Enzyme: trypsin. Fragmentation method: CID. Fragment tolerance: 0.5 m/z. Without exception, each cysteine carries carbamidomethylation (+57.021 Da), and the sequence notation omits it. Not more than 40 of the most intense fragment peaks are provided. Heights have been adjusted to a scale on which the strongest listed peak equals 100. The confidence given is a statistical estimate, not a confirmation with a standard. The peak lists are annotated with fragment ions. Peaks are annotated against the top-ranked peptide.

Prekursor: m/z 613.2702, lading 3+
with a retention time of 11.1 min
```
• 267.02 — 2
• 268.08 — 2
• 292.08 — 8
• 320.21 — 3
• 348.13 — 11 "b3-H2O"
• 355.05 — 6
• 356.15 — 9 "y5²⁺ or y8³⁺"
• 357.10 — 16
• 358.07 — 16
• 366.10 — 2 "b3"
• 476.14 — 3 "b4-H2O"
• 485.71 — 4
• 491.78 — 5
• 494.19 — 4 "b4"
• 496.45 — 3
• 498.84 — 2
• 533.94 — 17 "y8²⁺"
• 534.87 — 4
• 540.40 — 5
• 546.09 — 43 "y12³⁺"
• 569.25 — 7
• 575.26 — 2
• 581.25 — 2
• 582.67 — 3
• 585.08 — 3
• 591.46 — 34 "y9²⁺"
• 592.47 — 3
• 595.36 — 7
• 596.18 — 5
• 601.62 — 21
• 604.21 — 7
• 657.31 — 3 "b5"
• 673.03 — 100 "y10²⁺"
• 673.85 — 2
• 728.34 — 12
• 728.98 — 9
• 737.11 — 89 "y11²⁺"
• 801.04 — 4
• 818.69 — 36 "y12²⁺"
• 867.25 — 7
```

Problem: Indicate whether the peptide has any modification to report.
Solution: Modifications to report: none.

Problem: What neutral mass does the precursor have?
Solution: Using (m/z − 1.00728) × 3, the mass is 1836.789 Da.

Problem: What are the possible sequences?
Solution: {"DSYQYDNQNQNHRR": "99%"}

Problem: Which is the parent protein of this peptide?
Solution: Uncharacterized protein (NWMN_2332, A0A0H3KAC7), residues 9 to 22.

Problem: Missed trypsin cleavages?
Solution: Missed cleavages: 1; C-terminal to R13.

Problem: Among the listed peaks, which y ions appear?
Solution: y8, y9, y10, y11 and y12.

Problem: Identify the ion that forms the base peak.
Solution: The ion y10²⁺ gives the peak at m/z 673.03; it corresponds to the last 10 residues (YDNQNQNHRR), charge 2+.